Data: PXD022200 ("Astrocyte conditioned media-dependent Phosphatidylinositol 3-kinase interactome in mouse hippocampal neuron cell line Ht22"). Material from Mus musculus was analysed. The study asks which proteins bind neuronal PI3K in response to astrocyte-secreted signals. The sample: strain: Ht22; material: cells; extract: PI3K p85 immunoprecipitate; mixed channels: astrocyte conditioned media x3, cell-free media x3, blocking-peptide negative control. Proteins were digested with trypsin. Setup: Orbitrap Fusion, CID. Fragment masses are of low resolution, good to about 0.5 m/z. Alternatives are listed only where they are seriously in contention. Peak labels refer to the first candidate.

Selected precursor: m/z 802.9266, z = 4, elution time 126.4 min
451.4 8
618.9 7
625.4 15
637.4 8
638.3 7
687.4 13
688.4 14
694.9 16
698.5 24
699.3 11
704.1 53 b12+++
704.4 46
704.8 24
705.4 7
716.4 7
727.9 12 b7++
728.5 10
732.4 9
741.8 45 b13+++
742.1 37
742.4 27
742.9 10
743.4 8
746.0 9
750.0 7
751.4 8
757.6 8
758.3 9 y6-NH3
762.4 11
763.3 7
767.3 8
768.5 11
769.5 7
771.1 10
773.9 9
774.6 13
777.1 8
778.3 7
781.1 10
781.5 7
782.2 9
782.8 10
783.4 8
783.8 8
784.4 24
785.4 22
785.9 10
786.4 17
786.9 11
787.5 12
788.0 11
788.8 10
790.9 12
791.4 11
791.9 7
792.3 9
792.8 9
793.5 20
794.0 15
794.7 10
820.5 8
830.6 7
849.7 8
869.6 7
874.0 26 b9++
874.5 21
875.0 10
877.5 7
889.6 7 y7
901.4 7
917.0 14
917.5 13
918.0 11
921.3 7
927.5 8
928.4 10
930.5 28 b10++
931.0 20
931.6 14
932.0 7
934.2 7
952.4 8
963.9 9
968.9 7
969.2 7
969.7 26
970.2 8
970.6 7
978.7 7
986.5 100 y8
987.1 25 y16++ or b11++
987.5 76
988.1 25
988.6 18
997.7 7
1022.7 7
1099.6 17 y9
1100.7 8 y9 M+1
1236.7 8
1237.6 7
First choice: [iTRAQ8plex]-K[iTRAQ8plex]EQQNAFYEILHLPNLTEEQR (95%)
Modified residues: an iTRAQ 8-plex tag on the N-terminus and an iTRAQ 8-plex tag on K1; Elemental formula: C129[13C]14H226N38[15N]2O43; Calculated mass: 3207.7138 Da; Error: -11.4 ppm; Intensity explained: 23%; Backbone bonds with an ion: 6 of 20; Source protein: Immunoglobulin G-binding protein A (spa, P38507); Organism: Staphylococcus aureus; Observed mass: 3207.677 Da; Peptide ends: one end was not made by the enzyme; Order not shown by the fragments: K1-F7, Y8-E9, L11-H12, N15-R21